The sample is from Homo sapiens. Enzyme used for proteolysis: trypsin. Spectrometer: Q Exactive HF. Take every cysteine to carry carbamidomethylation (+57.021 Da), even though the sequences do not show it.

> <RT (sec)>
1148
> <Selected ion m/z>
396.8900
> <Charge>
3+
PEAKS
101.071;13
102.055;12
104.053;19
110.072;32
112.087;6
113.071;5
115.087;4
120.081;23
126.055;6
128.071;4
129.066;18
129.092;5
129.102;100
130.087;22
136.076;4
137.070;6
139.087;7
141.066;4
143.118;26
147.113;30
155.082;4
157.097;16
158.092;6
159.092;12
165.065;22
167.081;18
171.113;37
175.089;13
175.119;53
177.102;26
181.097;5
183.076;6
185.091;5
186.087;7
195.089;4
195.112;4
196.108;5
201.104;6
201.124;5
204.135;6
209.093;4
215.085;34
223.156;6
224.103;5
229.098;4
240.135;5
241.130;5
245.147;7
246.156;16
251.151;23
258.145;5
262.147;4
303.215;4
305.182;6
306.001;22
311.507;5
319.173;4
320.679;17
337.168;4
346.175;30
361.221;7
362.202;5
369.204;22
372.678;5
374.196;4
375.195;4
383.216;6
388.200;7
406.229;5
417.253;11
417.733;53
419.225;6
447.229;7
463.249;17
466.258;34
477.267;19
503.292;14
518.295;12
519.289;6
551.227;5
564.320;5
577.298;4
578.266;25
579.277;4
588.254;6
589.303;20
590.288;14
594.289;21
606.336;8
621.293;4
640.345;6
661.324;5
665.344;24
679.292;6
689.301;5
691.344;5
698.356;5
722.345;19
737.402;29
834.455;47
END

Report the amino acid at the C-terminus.
Arginine [R].

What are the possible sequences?
1. LGSPPPHKEAR	probable, 90%

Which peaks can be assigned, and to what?
175.119  y1
246.156  y2
375.195  y3
503.292  y4
640.345  y5
320.679  y5 2+
737.402  y6
369.204  y6 2+
834.455  y7
417.733  y7 2+
466.258  y8 2+
171.113  b2
258.145  b3
158.092  y1-NH3
240.135  b3-H2O
463.249  b9-H2O 2+
143.118  a2
589.303  internal PPHKE
102.055  imm(E)
110.072  imm(H)
112.087  imm(R-NH3)

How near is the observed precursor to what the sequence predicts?
By calculation the m/z is 396.8876, which means an error of +5.9 ppm.

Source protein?
Switch-associated protein 70 (SWAP70, Q9UH65), residues 310 to 320.

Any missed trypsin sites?
1 skipped, after K8.

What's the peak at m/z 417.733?
The peak at m/z 417.733 is assigned to y7 2+, which represents the last 7 residues (PPHKEAR), charge 2+.